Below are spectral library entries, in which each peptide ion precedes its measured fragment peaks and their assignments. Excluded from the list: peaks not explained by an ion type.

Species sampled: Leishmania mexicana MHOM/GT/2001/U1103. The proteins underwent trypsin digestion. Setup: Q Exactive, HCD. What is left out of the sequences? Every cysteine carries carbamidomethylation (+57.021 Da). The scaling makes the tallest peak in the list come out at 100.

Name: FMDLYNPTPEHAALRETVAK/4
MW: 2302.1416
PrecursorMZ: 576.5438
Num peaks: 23
201.123 65 y2-NH3
218.150 28 y2
251.121 100 a2
360.158 14 internal MDL
364.160 15 internal PEH
392.182 14 internal DLY
394.143 60 b3
506.236 26 internal PEHAA
507.226 15 b4
548.317 45 y10++
612.839 12 y11++
619.325 12 internal PEHAAL
661.365 85 y12++
670.295 26 b5
703.414 12 y6
711.895 12 y13++
760.415 20 y14++
816.496 16 y7
887.532 50 y8
958.568 68 y9
1095.630 33 y10
1224.681 13 y11
1321.718 40 y12
How sure: 0.99